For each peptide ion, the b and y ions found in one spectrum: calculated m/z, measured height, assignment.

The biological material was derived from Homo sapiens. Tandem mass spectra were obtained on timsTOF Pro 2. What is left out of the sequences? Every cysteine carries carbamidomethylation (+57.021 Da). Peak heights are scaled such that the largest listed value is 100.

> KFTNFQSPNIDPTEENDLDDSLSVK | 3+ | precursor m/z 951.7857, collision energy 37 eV
781.365|100 (y14²⁺)
589.304|85 (b10²⁺)
950.473|83 (b8)
874.910|73 (b15²⁺)
617.794|67 (y11²⁺)
648.356|67 (y6)
646.817|64 (b11²⁺)
638.330|63 (b5)
1234.580|56 (y11)
1044.484|55 (y19²⁺)
695.344|54 (b12²⁺)
1045.987|53 (b18²⁺)
532.762|52 (b9²⁺)
1561.723|52 (y14)
1000.968|49 (y18²⁺)
810.389|47 (b14²⁺)
246.181|46 (y2)
838.878|44 (y15²⁺)
853.420|42 (b7)
876.467|41 (y8)
1292.627|41 (b11)
377.218|38 (b3)
991.494|37 (y9)
952.442|35 (y17²⁺)
766.388|34 (b6)
763.383|32 (y7)
1064.516|32 (b9)
1105.537|30 (y10)
533.329|27 (y5)
1177.600|20 (b10)

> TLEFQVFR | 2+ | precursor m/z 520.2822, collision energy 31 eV
696.383|100 (y5)
825.425|63 (y6)
344.182|31 (b3)
421.256|27 (y3)
938.509|24 (y7)
549.314|22 (y4)
322.187|14 (y2)

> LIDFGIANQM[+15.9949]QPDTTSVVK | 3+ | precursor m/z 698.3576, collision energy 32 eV
423.732|100 (y8²⁺)
227.175|76 (b2)
846.457|72 (y8)
659.376|69 (b6)
774.390|62 (y14²⁺)
682.330|55 (y12²⁺)
876.435|51 (y16²⁺)
749.404|47 (y7)
342.202|47 (b3)
730.413|47 (b7)
533.329|39 (y5)
717.848|38 (y13²⁺)
1119.550|34 (b10)
489.271|16 (b4)
1247.609|15 (b11)
546.292|14 (b5)

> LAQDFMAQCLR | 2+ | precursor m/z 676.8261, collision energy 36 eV
647.329|100 (y5)
925.438|100 (y7)
778.370|72 (y6)
448.234|59 (y3)
313.187|52 (b3)
576.292|43 (y4)
428.214|35 (b4)
1040.465|35 (y8)
575.282|34 (b5)
1168.524|31 (y9)
1239.561|24 (y10)

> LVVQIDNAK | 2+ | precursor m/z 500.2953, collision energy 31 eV
787.431|100 (y7)
560.304|53 (y5)
447.220|47 (y4)
688.362|42 (y6)
886.499|39 (y8)
853.478|35 (b8)
440.287|31 (b4)
312.228|29 (b3)

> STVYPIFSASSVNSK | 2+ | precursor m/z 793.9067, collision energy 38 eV
692.357|100 (y7)
288.155|95 (b3)
621.320|80 (y6)
1136.595|72 (y11)
779.389|60 (y8)
895.456|54 (b8)
451.219|54 (b4)
1398.726|51 (y13)
926.458|48 (y9)

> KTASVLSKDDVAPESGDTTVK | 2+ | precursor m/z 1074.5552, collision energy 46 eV
487.287|100 (b5)
600.372|75 (b6)
933.452|48 (y9)
1045.552|45 (b10)
1215.658|44 (b12)
1144.621|22 (b11)

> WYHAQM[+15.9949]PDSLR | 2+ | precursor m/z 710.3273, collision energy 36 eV
1045.420|100 (b8)
375.235|87 (y3)
587.315|59 (y5)
487.209|52 (b3)
833.340|48 (b6)
558.246|45 (b4)
933.446|30 (y8)
734.350|19 (y6)

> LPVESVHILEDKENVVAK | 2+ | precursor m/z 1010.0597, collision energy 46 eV
875.499|100 (b8)
902.494|100 (y8)
762.414|95 (b7)
317.218|91 (y3)
1232.652|87 (b11)
625.356|72 (b6)
1394.764|64 (y12)

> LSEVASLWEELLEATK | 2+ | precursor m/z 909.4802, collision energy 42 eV
1015.509|100 (b9)
587.304|94 (b6)
500.271|88 (b5)
330.166|80 (b3)
319.198|80 (y3)
448.240|77 (y4)
561.324|56 (y5)
803.451|52 (y7)
932.494|46 (y8)
429.234|44 (b4)
1318.689|36 (y11)
674.408|35 (y6)
700.388|34 (b7)
1231.657|23 (y10)
1118.573|21 (y9)

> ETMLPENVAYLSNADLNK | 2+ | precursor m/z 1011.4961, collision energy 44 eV
475.222|100 (b4)
874.463|97 (y8)
374.240|86 (y3)
362.138|85 (b3)
560.304|85 (y5)
985.466|83 (b9)
1108.563|80 (y10)
1037.526|78 (y9)
1207.632|78 (y11)
489.267|76 (y4)
701.317|71 (b6)
674.347|70 (y6)
1547.770|66 (y14)
1261.613|62 (b11)
1321.675|62 (y12)
761.379|61 (y7)
914.429|54 (b8)